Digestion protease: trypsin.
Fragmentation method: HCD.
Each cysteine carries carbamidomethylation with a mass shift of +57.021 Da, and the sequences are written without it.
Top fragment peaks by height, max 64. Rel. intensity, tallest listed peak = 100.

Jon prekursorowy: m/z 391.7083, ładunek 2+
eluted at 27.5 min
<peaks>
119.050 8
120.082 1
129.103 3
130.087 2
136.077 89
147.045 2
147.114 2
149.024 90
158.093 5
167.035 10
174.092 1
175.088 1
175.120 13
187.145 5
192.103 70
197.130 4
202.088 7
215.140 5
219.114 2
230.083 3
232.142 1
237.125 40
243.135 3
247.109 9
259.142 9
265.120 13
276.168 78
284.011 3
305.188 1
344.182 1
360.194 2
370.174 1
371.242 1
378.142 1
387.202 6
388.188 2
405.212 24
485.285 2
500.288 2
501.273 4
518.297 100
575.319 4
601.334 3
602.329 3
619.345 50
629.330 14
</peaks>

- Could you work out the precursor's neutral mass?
  781.402 Da, found by subtracting 1.00728 from the m/z and multiplying the difference by 2.

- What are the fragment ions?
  [(136.077, "imm Y"), (158.093, "y1-17"), (175.120, "y1"), (187.145, "int(TL-28)"), (197.130, "int(TL-18)"), (215.140, "int(TL)"), (237.125, "a2"), (243.135, "int(LE)"), (247.109, "b2-18"), (259.142, "y2-17"), (265.120, "b2"), (276.168, "y2"), (344.182, "int(TLE)"), (360.194, "b3-18"), (387.202, "y3-18"), (388.188, "y3-17"), (405.212, "y3"), (500.288, "y4-18"), (501.273, "y4-17"), (518.297, "y4"), (601.334, "y5-18"), (619.345, "y5")]

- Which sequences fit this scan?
  YTLETR - very strong

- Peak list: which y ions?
  y1, y2, y3, y4 and y5.

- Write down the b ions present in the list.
  b2.

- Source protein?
  Insulin-degrading enzyme (IDE, P14735), residues 224 to 229.